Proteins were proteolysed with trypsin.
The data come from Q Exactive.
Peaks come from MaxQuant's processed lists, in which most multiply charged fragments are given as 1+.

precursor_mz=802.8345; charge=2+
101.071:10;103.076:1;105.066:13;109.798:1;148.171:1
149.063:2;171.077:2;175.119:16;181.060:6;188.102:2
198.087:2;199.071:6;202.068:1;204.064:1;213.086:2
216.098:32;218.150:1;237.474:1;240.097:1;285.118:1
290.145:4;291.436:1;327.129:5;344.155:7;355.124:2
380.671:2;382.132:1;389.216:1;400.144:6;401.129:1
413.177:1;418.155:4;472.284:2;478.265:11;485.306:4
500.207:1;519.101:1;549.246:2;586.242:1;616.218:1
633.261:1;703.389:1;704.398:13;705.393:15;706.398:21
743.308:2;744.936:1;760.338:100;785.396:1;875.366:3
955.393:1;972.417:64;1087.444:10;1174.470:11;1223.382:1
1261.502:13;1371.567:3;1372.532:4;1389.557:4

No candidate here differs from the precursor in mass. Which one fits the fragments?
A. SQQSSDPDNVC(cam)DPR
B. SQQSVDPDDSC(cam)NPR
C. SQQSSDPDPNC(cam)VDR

SQQSSDPDPNC(cam)VDR, option C. How many b and y ions match? 10 for A, 6 for B and 13 for C.

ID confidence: 99%
Peaks accounted for: 175.119 (y1), 290.145 (y2), 389.216 (y3), 549.246 (y4), 760.338 (y6), 875.366 (y7), 972.417 (y8), 1087.444 (y9), 1174.470 (y10), 1261.502 (y11), 1389.557 (y12), 216.098 (b2), 344.155 (b3), 743.308 (y6-NH3), 955.393 (y8-NH3), 1371.567 (y12-H2O), 1372.532 (y12-NH3), 198.087 (b2-H2O), 199.071 (b2-NH3), 327.129 (b3-NH3), 413.177 (b4-H2O), 500.207 (b5-H2O), 616.218 (b6-NH3), 188.102 (a2), 213.086 (DP internal), 418.155 (QSSD internal), 101.071 (imm Q)